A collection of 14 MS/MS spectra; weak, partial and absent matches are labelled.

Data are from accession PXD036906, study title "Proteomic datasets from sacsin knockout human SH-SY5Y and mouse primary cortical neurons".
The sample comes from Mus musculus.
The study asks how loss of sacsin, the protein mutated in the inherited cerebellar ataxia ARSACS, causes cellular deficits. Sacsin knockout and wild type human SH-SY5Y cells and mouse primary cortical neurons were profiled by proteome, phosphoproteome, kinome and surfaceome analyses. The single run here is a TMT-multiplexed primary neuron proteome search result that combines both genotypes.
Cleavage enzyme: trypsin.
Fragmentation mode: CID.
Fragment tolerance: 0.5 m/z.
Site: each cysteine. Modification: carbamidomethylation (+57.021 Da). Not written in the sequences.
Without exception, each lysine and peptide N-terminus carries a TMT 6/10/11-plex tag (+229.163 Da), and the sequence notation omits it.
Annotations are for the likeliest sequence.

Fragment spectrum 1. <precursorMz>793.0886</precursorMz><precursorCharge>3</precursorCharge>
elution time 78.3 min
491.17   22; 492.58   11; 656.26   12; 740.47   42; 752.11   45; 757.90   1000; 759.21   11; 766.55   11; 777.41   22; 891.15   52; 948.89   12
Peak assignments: -
Top hit: unassigned

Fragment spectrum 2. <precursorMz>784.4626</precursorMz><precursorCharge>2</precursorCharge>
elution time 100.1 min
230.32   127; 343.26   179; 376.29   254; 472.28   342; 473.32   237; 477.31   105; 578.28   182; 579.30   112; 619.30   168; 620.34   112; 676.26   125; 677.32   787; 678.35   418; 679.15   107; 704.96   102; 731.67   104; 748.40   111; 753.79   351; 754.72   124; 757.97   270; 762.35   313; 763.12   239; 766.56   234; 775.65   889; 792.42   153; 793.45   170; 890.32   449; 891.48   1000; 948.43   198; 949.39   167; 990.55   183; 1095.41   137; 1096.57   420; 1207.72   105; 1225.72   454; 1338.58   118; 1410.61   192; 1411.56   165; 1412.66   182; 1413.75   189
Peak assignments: -
Top hit: no peptide assigned

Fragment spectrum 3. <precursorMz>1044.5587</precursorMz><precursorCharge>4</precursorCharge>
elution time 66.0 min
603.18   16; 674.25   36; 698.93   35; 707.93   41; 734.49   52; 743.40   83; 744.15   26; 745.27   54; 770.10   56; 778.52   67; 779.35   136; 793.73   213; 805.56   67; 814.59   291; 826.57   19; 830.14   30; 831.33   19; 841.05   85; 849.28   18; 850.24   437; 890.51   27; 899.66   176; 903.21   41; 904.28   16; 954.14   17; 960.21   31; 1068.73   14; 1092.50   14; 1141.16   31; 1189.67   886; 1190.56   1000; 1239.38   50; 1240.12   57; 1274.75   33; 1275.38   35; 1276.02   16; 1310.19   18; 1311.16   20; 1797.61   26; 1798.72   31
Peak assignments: -
Top hit: no confident match

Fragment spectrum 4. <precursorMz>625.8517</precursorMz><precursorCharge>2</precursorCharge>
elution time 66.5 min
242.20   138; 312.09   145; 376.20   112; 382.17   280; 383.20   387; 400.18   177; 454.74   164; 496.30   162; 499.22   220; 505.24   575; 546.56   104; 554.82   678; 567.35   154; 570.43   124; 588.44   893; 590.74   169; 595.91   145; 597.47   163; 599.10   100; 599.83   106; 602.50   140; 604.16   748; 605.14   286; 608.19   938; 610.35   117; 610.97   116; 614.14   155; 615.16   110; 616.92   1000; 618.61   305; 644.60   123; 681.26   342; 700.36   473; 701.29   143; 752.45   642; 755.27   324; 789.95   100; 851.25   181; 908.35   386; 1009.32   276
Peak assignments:
y2	312.09
b2-18	382.17
y3	383.20
b2	400.18
y9^2	454.74
precursor-18^2	616.92
y8	851.25
y9	908.35
Top hit: LGPGWAGAHR
Confidence: tentative, 45%
Runners-up: none

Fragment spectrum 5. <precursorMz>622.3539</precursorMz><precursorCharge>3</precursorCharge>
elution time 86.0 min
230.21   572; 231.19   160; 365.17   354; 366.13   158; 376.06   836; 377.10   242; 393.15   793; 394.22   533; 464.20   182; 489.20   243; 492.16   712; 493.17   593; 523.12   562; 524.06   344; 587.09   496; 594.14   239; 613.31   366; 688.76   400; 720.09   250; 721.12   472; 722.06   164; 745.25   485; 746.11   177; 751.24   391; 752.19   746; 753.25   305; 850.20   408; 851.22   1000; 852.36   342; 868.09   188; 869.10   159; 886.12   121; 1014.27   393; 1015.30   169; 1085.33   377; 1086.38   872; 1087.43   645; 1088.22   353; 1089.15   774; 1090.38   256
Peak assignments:
y1	376.06
y2	489.20
b8^2	688.76
y9^2 or b9^2	745.25
Top hit: FFQNQRYYLK
Confidence: tentative, 50%
Runners-up: none

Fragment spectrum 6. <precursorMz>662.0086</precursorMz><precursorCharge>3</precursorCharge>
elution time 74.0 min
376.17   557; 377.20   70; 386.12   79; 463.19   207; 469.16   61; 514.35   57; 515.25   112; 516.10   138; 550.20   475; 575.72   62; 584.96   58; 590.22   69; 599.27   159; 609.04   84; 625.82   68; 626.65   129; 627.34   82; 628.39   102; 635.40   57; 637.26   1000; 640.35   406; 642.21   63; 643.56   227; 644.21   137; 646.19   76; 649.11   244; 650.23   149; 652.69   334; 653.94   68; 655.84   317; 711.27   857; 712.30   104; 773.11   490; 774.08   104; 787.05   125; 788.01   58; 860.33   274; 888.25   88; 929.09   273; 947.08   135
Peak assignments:
b3	515.25
b9-18^2	590.22
b9^2	599.27
y10-18^2	628.39
y10^2	637.26
y5	640.35
precursor-18^3	655.84
b5	711.27
b5 isotope	712.30
y6	787.05
y6 isotope	788.01
y7	888.25
Top hit: TALPVPCQTFPACHR
Confidence: fair, 80%
Runners-up: none

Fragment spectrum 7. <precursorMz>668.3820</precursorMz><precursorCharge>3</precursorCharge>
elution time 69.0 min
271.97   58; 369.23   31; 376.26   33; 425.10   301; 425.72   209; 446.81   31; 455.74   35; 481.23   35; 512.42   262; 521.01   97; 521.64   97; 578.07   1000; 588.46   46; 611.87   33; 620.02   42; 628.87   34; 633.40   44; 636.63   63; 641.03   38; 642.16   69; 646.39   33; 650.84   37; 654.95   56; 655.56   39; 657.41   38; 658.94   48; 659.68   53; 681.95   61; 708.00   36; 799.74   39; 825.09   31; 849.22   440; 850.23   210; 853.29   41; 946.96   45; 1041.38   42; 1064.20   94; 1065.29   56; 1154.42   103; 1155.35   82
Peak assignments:
y2	271.97
y8^2	425.10
b7^2	521.01
b8^2	578.07
y8	849.22
y8 isotope	850.23
b7	1041.38
b8	1154.42
b8 isotope	1155.35
Top hit: LQPQITMIPPSAQPPR
Confidence: fair, 75%
Runners-up: none

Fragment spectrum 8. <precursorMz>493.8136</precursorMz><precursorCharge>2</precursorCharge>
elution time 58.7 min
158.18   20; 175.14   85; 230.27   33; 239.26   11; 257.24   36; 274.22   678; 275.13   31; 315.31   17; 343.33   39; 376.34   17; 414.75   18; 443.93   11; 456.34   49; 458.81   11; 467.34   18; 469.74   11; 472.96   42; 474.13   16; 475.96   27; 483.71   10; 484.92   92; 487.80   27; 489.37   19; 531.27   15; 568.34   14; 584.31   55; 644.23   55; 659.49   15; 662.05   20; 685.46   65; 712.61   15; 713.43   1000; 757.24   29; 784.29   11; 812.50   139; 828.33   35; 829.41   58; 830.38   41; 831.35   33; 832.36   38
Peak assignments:
y1-17	158.18
y1	175.14
y2-17	257.24
y2	274.22
b1	343.33
y4-18	456.34
precursor-18^2	484.92
b4	584.31
y6	644.23
a5	685.46
b5	713.43
b6	812.50
Top hit: LAVAEVR
Confidence: fair, 80%
Runners-up: none

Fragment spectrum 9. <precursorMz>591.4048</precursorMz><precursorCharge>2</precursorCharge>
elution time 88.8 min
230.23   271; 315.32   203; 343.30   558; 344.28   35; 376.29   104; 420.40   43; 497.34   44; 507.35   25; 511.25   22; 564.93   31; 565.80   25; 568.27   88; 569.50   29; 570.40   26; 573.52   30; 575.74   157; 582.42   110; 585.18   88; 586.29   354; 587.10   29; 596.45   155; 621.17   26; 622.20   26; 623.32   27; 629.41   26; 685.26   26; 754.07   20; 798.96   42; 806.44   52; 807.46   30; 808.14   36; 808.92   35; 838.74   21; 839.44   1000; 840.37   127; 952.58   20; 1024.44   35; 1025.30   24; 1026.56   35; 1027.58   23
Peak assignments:
a1	315.32
b1	343.30
y1	376.29
y6^2	420.40
b3	497.34
y3-18 or a4	568.27
precursor-18^2	582.42
y3	586.29
y3 isotope	587.10
b4	596.45
b6	806.44
b6 isotope	807.46
y6	839.44
y6 isotope	840.37
Top hit: LPGVPIK
Confidence: tentative, 50%
Runners-up: none

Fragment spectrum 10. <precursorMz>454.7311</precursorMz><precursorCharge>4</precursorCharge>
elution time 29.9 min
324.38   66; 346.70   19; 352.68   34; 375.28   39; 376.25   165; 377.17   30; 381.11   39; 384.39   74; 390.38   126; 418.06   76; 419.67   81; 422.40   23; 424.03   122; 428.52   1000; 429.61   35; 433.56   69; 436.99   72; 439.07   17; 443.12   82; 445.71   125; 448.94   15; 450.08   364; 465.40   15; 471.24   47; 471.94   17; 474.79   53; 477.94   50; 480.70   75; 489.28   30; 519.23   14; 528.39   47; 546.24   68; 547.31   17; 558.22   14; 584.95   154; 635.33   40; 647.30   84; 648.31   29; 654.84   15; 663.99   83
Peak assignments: -
Top hit: no confident match

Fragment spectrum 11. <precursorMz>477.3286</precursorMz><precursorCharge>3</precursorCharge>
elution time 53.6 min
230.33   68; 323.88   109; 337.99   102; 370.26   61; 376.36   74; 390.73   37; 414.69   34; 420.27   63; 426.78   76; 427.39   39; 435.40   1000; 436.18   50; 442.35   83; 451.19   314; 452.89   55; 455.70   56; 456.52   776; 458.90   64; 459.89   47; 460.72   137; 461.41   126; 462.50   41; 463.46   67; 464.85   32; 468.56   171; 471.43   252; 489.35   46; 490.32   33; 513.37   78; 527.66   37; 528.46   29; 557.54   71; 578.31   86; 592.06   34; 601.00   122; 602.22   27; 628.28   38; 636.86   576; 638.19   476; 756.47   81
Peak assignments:
b2^2	337.99
y1	376.36
y2	489.35
y6^2	557.54
y5	756.47
Top hit: SKPGILK
Confidence: fair, 70%
Runners-up: none

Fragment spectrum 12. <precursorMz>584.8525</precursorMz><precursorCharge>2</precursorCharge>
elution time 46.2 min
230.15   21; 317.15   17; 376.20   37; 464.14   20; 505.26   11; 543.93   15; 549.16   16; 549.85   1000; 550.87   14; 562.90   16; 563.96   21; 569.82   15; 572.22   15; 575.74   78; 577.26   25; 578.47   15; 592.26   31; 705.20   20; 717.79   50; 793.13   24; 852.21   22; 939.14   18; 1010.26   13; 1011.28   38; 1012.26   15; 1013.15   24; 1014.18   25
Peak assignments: -
Top hit: no peptide assigned

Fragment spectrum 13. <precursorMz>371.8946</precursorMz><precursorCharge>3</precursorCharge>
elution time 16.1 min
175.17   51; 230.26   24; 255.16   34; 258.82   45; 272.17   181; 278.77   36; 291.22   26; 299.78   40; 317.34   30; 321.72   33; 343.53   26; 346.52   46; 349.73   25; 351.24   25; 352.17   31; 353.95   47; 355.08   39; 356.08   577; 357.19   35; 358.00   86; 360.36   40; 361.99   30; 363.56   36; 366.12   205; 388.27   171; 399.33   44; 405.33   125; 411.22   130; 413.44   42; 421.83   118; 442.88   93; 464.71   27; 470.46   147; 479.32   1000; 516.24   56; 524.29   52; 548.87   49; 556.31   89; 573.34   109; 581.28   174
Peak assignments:
y1	175.17
y2	272.17
y5^2	299.78
b2	358.00
precursor-18^3	366.12
y8-18^2	405.33
b3-18 or y3-17	411.22
b7^2	421.83
b8^2	470.46
b4	516.24
b5	573.34
Top hit: GAASGLRPR
Confidence: good, 85%
Runners-up: none
Modifications: only the fixed ones; Bonds covered: 5 of 8; Organism: Mus musculus

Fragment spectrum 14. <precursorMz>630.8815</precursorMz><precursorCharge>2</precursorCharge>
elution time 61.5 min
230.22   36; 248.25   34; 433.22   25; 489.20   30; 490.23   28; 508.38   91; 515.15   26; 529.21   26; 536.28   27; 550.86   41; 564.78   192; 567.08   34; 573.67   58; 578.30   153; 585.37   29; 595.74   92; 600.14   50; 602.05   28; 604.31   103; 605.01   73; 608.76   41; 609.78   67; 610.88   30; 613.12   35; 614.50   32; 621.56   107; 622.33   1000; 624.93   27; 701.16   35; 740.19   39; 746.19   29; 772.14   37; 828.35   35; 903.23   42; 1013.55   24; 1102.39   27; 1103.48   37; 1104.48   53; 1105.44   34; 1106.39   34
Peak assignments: -
Top hit: unidentified